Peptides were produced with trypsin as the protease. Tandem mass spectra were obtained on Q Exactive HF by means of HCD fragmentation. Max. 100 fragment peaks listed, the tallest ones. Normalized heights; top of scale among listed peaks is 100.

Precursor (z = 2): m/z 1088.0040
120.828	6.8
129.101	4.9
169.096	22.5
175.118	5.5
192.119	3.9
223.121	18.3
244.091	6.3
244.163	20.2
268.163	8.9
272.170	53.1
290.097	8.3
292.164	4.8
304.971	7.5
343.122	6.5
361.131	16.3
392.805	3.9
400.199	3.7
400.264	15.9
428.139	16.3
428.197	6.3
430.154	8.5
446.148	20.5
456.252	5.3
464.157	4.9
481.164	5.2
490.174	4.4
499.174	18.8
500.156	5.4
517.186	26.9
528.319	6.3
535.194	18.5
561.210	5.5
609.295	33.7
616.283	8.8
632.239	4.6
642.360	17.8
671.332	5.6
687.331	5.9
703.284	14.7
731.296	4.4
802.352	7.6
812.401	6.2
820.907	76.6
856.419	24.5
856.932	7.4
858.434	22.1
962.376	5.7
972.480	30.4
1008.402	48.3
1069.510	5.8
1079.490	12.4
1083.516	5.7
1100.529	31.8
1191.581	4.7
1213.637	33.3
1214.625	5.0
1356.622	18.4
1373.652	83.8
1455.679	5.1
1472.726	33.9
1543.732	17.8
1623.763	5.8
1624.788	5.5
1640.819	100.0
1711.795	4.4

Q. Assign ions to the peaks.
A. 129.101 y1-18; 169.096 internal AP; 244.091 b3-18; 244.163 y2; 268.163 internal PAV; 290.097 internal SSD; 361.131 internal SSDA; 400.264 y3; 446.148 b5-18; 464.157 b5; 517.186 b6-18; 528.319 y4; 535.194 b6; 632.239 b7; 642.360 y5; 687.331 y11^2; 703.284 b8; 802.352 b9; 812.401 y14-17^2; 820.907 y14^2; 856.419 y15^2; 858.434 y7; 962.376 b10; 972.480 y8; 1079.490 prec-17^2; 1083.516 y9-17; 1100.529 y9; 1213.637 y10; 1356.622 y11-17; 1373.652 y11; 1455.679 y12-17; 1472.726 y12; 1543.732 y13; 1623.763 y14-17; 1640.819 y14

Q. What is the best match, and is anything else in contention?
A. SSSSDAPAVC(cam)LQNSENQRPK
ID confidence: 0.99

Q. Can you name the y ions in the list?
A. y2, y3, y4, y5, y7, y8, y9, y10, y11, y12, y13, y14 and y15.